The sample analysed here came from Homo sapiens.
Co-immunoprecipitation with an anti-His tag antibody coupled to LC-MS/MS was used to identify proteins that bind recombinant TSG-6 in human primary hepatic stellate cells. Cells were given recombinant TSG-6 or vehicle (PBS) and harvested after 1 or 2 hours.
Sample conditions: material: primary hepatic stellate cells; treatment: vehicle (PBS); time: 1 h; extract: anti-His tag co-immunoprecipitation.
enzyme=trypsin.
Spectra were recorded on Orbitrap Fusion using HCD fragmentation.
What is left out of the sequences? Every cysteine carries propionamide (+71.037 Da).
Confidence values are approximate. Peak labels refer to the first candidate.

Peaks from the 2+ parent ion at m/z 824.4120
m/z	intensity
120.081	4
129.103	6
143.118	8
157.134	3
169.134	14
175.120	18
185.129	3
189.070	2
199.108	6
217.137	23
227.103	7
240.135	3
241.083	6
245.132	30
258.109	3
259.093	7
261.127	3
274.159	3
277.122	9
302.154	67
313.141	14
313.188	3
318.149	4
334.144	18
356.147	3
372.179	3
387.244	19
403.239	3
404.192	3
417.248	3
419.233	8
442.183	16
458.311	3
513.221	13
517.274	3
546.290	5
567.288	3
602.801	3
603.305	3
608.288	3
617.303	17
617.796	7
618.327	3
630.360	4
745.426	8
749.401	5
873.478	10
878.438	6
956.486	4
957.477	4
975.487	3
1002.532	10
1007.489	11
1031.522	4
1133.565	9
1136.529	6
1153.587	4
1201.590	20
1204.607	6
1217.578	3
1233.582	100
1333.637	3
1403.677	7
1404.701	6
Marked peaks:
| m/z | ion |
|---|---|
| 175.12 | y_1 |
| 458.31 | y_4 |
| 749.40 | y_6 |
| 878.44 | y_7 |
| 1007.49 | y_8 |
| 1136.53 | y_9 |
| 1233.58 | y_10 |
| 1403.68 | y_12 |
| 245.13 | b_2 |
| 302.15 | b_3 |
| 608.29 | y_10-18(2+) |
| 217.14 | a_2 |
| 274.16 | a_3 |
| 189.07 | internal-MG |
| 199.11 | internal-PE-28 |
| 227.10 | internal-PE |
| 241.08 | internal-EE-18 |
| 258.11 | internal-EQ |
| 259.09 | internal-EE |
| 334.14 | internal-M(diox)GL |
| 356.15 | internal-PEE |
Putative peptide: IMGIPEEEQM(diox)GLLR
Confidence in the match: 90%
Modifications: dioxidation on M10
Chemical formula: C69H118N18O24S2
Monoisotopic mass: 1646.8008 Da
Precursor error: +5.3 ppm
Explained intensity: 54%
Backbone bonds with an ion: 9 of 13
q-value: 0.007
Protein match: Myosin-9 (MYH9, P35579)
Order not shown by the fragments: I1-M2, Q9-M10, G11-L13